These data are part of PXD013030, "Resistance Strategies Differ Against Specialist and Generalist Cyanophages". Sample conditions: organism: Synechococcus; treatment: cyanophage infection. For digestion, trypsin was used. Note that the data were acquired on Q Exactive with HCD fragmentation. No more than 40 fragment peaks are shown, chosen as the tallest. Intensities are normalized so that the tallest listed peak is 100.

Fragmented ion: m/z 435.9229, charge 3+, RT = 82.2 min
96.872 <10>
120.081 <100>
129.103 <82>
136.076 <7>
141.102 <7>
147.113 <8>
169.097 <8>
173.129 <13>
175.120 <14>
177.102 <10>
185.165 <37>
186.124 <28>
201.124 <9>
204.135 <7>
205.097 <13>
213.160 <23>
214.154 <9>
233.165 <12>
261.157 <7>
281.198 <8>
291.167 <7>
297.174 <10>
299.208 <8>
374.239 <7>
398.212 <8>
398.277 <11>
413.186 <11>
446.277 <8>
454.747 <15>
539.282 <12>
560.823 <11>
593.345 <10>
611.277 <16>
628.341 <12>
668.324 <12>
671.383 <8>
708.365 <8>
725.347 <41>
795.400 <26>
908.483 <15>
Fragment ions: 120.081 (imm F), 129.103 (y1-H2O), 185.165 (internal-LV-CO), 186.124 (b2), 795.400 (y6), 213.160 (internal-LV), 454.747 (y7 2+), 908.483 (y7), 173.129 (internal-LS-CO), 398.277 (b4), 560.823 (y9 2+), 593.345 (y4), 297.174 (y4 2+), 201.124 (internal-LS), 147.113 (y1), 299.208 (b3), 708.365 (y5), 446.277 (y3), 281.198 (b3-H2O), 169.097 (b2-NH3), 141.102 (b3-H2O 2+)
Putative peptide: GKLVLSDFNK[Carbamidomethyl]K
Assignment confidence: likely, 70%
Close rivals: none of these (long shot, 30%)
Neutral mass: 1304.747 Da